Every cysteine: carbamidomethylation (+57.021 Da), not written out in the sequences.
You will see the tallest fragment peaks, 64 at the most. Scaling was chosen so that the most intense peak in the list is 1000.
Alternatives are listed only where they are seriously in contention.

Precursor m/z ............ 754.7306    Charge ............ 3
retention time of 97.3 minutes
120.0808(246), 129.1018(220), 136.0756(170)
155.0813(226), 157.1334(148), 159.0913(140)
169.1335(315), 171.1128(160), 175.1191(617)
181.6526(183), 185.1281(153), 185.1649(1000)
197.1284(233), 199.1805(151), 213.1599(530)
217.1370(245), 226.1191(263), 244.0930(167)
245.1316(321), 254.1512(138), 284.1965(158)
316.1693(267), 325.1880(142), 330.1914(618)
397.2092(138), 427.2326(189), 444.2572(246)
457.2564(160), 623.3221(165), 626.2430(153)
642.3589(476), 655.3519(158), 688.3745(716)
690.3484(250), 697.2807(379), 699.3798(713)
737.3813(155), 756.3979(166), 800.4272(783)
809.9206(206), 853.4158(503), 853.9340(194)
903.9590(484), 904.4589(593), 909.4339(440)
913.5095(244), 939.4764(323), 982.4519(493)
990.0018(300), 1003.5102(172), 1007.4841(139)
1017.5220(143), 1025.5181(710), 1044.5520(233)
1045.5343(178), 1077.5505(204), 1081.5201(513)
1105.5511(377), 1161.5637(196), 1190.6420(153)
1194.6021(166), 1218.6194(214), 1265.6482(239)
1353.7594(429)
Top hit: IVATATSGADPVIMLTGPTPATR with a sodium ion in place of a proton (+21.982 Da) (unlocalised)
Confidence: probable, 90%
Taxon: Mycobacterium tuberculosis; Precursor neutral mass: 2261.170 Da
Peak assignments: 185.1649 a2+ | 800.4272 y8+ | 699.3798 y7+ | 1025.5181 y21++ | 175.1191 y1+ | 904.4589 y18++ 13C | 213.1599 b2+ | 903.9590 y18++ | 642.3589 y6+ | 909.4339 b10+ | 1353.7594 y13+ | 1105.5511 b12+ | 939.4764 y19++ | 245.1316 internal-IM | 169.1335 internal-PV-CO | 990.0018 y20++ | 444.2572 y4+ | 217.1370 internal-IM-CO | 913.5095 y9+ | 197.1284 internal-PV | 1044.5520 y10+ | 155.0813 internal-GP | 809.9206 y16++ | 1077.5505 a12+ | 427.2326 y4-NH3+ | 457.2564 y9++ | 171.1128 internal-VA | 284.1965 b3+ | 737.3813 y14-NH3++

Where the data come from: Organism: Mycobacterium tuberculosis H37Rv. The proteins underwent trypsin digestion. The instrument used was Orbitrap Eclipse.